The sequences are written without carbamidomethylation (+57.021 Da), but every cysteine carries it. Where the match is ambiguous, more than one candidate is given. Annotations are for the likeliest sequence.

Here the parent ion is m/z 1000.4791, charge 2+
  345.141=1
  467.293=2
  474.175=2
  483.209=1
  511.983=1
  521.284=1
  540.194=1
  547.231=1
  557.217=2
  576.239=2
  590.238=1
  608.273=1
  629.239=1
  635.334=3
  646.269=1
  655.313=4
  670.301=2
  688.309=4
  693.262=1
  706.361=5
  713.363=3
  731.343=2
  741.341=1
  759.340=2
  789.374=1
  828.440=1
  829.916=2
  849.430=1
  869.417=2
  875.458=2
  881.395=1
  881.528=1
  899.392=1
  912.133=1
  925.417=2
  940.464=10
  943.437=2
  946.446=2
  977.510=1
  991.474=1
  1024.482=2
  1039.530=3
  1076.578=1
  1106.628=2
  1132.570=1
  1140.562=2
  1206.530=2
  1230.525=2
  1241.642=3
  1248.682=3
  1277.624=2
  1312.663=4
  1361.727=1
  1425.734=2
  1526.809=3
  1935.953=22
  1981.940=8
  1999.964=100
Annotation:
| m/z | ion |
|---|---|
| 345.141 | b3 |
| 474.175 | b4 |
| 521.284 | y4 |
| 557.217 | b5-18 |
| 635.334 | y5 |
| 670.301 | b6-18 |
| 688.309 | b6 |
| 706.361 | y6 |
| 741.341 | b7-18 |
| 759.340 | b7 |
| 828.440 | y15^2+ |
| 869.417 | y7 |
| 940.464 | y8 |
| 943.437 | b9-18 |
| 991.474 | parent-18^2+ |
| 1039.530 | y9 |
| 1076.578 | y10-64 |
| 1140.562 | y10 |
| 1241.642 | y11 |
| 1312.663 | y12 |
| 1425.734 | y13 |
| 1526.809 | y14 |
| 1999.964 | parent |
Peptide: TNEETIATTVAYANAM[+15.9949]RK [very strong]
Elemental formula: C83H138N24O31S
Error: -12.2 ppm
Explained intensity: 65%
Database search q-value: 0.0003
Observed mass: 1998.944 Da

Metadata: Proteolysis: trypsin. Acquisition was done on timsTOF Pro.